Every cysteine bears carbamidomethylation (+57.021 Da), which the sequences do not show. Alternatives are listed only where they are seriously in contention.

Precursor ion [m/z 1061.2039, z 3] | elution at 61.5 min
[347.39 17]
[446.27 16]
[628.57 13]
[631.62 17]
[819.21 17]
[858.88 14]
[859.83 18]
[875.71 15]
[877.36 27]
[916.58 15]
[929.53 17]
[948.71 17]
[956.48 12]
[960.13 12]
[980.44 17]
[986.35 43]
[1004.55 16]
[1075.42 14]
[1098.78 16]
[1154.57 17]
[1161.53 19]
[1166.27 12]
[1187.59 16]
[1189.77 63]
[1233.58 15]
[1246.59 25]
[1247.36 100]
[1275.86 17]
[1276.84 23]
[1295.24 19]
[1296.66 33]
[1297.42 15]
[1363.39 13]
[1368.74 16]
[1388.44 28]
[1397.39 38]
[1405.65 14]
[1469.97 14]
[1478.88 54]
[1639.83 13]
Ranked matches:
- IIYGGSVNGGN(deam)SAELAKEEDIDGFLVGGASLK, probability 45%
- IIYGGSVN(deam)GGNSAELAKEEDIDGFLVGGASLK, probability 10%
- something unlisted, probability 45%
Observed mass: 3180.590 Da
Annotation for the first candidate: y24++ (1189.77), y25++ (1246.59), y23++ (1161.53), y7 (631.62), y3 (347.39), y10 (948.71), y21++ (1075.42)

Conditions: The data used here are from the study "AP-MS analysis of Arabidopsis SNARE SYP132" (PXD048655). The sample was taken from Arabidopsis thaliana. Experimental condition: material: plasma membrane fraction, GFP-trap co-immunoprecipitate. Digestion enzyme: trypsin. Fragmentation: CID; instrument: LTQ Orbitrap Elite. MS2 resolution: low (0.5 m/z tolerance).